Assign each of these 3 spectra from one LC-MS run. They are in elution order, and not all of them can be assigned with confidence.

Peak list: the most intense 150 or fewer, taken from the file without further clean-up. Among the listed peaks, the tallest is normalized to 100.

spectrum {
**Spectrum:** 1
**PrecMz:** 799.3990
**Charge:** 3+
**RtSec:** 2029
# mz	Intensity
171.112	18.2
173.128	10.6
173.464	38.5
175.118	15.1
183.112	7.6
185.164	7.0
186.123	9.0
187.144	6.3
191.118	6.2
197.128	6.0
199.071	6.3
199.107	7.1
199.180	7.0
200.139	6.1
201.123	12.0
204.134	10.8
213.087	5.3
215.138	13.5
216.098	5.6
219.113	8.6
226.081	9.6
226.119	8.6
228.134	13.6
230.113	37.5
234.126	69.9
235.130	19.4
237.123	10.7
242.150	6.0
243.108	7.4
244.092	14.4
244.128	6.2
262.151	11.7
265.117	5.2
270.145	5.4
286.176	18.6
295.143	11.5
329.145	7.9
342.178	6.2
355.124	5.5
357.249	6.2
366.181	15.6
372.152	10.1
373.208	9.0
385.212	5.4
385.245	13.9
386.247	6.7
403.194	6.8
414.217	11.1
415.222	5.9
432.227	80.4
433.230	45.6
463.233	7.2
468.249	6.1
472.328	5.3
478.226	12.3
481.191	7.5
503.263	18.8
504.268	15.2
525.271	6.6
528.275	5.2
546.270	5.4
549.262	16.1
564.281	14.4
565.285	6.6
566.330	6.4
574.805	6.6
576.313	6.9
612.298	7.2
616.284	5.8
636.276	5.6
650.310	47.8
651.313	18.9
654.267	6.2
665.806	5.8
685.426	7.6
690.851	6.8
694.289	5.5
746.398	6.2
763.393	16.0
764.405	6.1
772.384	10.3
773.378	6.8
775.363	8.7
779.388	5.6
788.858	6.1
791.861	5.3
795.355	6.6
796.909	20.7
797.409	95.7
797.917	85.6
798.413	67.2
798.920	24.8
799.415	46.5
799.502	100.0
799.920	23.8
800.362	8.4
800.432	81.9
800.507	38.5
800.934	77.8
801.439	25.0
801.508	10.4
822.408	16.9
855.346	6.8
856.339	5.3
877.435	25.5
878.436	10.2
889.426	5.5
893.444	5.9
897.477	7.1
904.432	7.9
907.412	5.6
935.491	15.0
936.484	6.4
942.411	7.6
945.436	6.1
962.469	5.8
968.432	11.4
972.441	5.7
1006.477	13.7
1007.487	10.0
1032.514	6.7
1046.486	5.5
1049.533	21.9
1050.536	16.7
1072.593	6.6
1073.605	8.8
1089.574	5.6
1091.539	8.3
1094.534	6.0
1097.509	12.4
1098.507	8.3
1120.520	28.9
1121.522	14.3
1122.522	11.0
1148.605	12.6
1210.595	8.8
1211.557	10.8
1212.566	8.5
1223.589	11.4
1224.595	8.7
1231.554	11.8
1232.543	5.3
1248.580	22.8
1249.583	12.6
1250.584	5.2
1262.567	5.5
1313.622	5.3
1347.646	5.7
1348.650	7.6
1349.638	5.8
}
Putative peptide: none found
Measured neutral mass: 2395.175 Da

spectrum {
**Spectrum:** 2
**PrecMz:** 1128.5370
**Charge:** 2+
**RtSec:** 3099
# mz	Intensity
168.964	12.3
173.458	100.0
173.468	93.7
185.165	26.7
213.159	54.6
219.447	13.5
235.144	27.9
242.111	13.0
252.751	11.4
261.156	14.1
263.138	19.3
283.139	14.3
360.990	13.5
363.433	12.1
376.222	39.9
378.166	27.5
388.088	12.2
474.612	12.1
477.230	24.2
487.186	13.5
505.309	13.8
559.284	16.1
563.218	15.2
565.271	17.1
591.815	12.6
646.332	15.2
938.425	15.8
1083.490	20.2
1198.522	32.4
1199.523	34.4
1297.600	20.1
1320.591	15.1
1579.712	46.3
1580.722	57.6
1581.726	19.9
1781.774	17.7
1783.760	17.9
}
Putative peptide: no reliable match
Measured neutral mass: 2255.059 Da

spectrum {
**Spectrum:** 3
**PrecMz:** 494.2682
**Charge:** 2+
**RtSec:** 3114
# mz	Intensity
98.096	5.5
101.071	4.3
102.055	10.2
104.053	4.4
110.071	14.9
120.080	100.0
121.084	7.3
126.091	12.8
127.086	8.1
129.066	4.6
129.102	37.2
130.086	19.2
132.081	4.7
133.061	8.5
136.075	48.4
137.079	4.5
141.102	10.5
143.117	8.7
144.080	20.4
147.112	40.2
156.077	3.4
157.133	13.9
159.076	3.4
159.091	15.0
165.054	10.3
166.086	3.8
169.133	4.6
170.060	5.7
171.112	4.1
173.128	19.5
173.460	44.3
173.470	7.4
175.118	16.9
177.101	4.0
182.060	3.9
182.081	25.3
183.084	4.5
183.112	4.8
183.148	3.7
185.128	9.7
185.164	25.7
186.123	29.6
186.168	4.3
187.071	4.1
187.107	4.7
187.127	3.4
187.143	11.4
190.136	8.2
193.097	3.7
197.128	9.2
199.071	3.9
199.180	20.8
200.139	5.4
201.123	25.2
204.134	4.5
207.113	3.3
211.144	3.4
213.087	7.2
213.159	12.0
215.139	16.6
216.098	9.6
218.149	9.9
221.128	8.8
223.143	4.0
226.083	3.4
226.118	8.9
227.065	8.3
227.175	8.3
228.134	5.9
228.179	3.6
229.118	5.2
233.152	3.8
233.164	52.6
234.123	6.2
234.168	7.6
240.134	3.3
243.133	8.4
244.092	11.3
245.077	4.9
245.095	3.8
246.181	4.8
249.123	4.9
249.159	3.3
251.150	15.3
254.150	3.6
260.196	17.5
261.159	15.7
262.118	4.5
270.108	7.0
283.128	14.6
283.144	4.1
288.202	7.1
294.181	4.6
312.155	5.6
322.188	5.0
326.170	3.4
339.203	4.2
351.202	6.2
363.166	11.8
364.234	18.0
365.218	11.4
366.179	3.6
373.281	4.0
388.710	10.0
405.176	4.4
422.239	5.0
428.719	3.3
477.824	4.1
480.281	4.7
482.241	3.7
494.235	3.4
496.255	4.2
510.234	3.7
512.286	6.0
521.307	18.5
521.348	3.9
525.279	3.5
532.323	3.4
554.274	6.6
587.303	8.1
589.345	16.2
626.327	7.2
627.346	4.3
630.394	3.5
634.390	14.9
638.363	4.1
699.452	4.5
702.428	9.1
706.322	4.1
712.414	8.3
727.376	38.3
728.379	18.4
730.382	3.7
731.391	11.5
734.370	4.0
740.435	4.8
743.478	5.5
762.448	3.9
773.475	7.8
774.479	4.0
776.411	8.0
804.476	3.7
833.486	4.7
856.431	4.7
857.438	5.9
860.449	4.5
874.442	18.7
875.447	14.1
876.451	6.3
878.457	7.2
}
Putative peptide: IFTNFFAK
Posterior probability: 99%
Chemical formula: C50H70N10O11
Matched intensity: 31%
Measured neutral mass: 986.522 Da
Peak annotations: 120.080 is imm F; 121.084 is imm F iso1; 129.102 is y1-H2O; 130.086 is y1-NH3; 147.112 is y1; 200.139 is y2-H2O; 201.123 is y2-NH3; 218.149 is y2; 233.164 is a2; 234.168 is a2 iso1; 261.159 is b2; 363.166 is internal-FTN; 365.218 is y3; 366.179 is internal-FFA; 428.719 is y7-H2O++; 510.234 is internal-FTNF; 512.286 is y4; 626.327 is y5; 727.376 is y6; 728.379 is y6 iso1; 856.431 is y7-H2O; 874.442 is y7; 875.447 is y7 iso1; 876.451 is y7 iso2

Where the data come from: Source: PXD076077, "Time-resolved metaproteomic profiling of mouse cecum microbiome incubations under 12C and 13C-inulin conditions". For digestion, trypsin was used. Spectra were acquired by HCD fragmentation; the instrument was Orbitrap Fusion.